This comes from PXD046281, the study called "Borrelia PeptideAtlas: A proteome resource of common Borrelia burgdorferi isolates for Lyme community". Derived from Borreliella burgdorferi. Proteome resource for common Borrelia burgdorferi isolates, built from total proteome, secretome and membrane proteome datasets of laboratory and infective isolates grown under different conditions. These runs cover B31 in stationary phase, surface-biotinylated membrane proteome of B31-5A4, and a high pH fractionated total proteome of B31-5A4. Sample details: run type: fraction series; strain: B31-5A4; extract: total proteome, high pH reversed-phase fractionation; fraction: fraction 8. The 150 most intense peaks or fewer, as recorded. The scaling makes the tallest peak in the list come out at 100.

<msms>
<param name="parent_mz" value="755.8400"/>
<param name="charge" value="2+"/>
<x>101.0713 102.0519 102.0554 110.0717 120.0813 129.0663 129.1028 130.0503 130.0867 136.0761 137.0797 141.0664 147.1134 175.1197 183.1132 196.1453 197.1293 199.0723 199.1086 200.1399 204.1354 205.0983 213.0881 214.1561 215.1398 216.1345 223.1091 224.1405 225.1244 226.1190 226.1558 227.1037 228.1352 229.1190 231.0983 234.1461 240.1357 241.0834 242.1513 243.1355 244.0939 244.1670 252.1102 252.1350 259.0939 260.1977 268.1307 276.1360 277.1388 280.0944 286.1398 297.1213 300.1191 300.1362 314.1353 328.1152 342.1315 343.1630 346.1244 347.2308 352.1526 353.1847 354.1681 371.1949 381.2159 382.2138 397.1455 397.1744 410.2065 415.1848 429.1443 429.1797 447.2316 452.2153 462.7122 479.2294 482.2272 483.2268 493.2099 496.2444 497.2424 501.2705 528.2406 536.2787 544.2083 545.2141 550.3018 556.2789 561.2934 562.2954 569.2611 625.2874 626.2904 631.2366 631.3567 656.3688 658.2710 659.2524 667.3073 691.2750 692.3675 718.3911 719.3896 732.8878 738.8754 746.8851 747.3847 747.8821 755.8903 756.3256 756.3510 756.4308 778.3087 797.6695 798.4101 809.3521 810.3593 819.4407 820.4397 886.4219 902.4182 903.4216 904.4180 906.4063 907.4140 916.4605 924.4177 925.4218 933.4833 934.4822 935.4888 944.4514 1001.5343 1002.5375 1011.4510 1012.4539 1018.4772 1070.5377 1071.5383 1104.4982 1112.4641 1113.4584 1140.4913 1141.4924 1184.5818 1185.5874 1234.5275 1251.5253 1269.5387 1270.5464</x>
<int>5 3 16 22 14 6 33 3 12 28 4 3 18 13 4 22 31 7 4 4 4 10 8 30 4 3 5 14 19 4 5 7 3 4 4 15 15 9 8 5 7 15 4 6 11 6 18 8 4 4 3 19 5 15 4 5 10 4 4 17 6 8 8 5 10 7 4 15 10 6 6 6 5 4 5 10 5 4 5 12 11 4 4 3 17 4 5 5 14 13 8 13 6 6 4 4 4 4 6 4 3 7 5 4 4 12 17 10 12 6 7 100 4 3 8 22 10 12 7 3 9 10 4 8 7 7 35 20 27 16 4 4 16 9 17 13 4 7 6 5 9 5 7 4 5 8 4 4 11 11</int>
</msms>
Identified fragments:
147.1134	y1
234.1461	y2
381.2159	y3
496.2444	y4
625.2874	y5
924.4177	y7
462.7122	y7++
1011.4510	y8
1140.4913	y9
1269.5387	y10
242.1513	b2
371.1949	b3
129.1028	y1-H2O
130.0867	y1-NH3
216.1345	y2-H2O
809.3521	y6-H2O
906.4063	y7-H2O
1251.5253	y10-H2O
224.1405	b2-H2O
225.1244	b2-NH3
353.1847	b3-H2O
354.1681	b3-NH3
482.2272	b4-H2O
569.2611	b5-H2O
1112.4641	b9-H2O
101.0713	a1
214.1561	a2
314.1353	internal ESP
328.1152	internal EES-H2O
346.1244	internal EES
429.1797	internal PW[+15.9949]E
544.2083	internal PW[+15.9949]ED
691.2750	internal PW[+15.9949]EDF
778.3087	internal PW[+15.9949]EDFS
102.0554	Imm-E
120.0813	Imm-F
545.2141	internal PW[+15.9949]ED iso1
626.2904	y5 iso1
810.3593	y6-H2O iso1
907.4140	y7-H2O iso1
925.4218	y7 iso1
1012.4539	y8 iso1
1113.4584	b9-H2O iso1
1141.4924	y9 iso1
1270.5464	y10 iso1
Proposed sequence: QLEESPW[+15.9949]EDFSK [0.99]
Intensity explained: 35%